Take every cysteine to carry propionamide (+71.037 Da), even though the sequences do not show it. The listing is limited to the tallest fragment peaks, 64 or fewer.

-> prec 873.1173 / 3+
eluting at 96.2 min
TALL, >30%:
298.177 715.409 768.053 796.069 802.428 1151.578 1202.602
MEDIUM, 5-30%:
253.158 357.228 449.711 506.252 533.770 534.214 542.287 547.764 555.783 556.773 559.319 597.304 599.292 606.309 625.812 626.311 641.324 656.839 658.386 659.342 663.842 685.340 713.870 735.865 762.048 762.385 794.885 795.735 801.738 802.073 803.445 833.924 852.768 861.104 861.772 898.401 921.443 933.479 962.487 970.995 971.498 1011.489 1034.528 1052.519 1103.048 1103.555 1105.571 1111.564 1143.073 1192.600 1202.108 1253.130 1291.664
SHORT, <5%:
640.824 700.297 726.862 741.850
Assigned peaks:
| m/z | ion |
|---|---|
| 357.228 | y3 |
| 559.319 | y5 |
| 658.386 | y6 |
| 715.409 | y7 |
| 802.428 | y8 |
| 933.479 | y9 |
| 1034.528 | y10 |
| 1105.571 | y11 |
| 1192.600 | y12 |
| 1291.664 | y13 |
| 970.995 | y19^2 |
| 1052.519 | y20^2 |
| 1103.048 | y21^2 |
| 1151.578 | y22^2 |
| 768.053 | y22^3 |
| 1202.108 | y23^2 |
| 801.738 | y23^3 |
| 962.487 | b9 |
| 663.842 | b12^2 |
| 542.287 | y5-NH3 |
| 1143.073 | y22-NH3^2 |
| 298.177 | b3-H2O |
| 659.342 | b6-H2O |
| 833.924 | b16-H2O^2 |
| 802.073 | y23^3+i |
| 1103.555 | y21^2+i |
| 1202.602 | y23^2+i |
Proposed peptide: LTTPTYGDLNHLVSATMSGVTTS[Dehydrated]LR
Match confidence: 45%
Also possible: LTTPTYGDLNHLVSATMSGVTT[Dehydrated]SLR 20%; LTTPTYGDLNHLVSATMSGVT[Dehydrated]TSLR 20%
Source protein: Tubulin beta-6 chain (TUBB6, Q9BUF5); Protein's organism: Homo sapiens; Observed mass: 2616.330 Da

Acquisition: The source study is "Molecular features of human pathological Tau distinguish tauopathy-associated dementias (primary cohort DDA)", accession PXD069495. Sample origin: Homo sapiens. Sample conditions: material: cerebral cortex; clinical group: chronic traumatic encephalopathy; extract: sarkosyl-insoluble fraction. The digestion used trypsin. Spectra were acquired on timsTOF Pro.